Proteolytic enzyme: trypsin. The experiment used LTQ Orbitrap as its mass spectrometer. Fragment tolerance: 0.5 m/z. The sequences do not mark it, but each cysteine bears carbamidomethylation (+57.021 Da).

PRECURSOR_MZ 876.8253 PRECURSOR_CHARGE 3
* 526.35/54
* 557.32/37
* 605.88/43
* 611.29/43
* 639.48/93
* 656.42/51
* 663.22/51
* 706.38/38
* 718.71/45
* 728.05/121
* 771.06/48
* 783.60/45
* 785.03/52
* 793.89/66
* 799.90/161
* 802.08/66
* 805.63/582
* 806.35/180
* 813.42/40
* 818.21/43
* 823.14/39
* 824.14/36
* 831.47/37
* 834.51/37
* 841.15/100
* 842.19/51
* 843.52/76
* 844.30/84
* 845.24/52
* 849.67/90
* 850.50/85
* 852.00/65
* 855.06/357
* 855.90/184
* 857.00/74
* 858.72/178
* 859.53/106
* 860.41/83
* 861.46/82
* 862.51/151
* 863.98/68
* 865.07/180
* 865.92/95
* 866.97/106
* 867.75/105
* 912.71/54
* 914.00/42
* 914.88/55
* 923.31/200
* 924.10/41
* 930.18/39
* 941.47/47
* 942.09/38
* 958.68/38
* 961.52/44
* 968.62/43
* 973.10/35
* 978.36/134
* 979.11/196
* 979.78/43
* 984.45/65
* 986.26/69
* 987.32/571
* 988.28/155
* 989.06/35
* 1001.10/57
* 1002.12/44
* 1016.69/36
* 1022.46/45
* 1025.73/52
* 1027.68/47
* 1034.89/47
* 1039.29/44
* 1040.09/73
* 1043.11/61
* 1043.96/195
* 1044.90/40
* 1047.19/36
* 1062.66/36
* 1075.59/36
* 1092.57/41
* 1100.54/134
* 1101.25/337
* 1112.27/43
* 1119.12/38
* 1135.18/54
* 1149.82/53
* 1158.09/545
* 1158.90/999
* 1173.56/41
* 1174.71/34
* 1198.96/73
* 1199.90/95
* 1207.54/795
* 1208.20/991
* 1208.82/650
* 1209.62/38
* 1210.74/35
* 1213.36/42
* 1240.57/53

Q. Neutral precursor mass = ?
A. Mass (neutral) 2627.454 Da, computed as (m/z − 1.00728) × 3.

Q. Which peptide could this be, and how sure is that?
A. TLVDNIQQYVEDGKNQLLLALLK (99%)

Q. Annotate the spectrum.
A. 557.32 -> y5 | 783.60 -> y7 | 1025.73 -> y9 | 728.05 -> y13^2 | 987.32 -> y17^2 | 1043.96 -> y18^2 | 1100.54 -> y19^2 | 1158.09 -> y20^2 | 1207.54 -> y21^2 | 805.63 -> y21^3 | 656.42 -> b6 | 1075.59 -> b9 | 923.31 -> y16^2 or b16^2

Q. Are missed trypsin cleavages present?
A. 1 missed: after K14.

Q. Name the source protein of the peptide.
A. Phosphatidylinositol 3,4,5-trisphosphate-dependent Rac exchanger 1 protein (Prex1, Q69ZK0), residues 1282 to 1304.

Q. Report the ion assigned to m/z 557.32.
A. The ion observed at m/z 557.32 is y5. It represents the last 5 residues (LALLK), charge 1+.

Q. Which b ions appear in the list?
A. b6 and b9.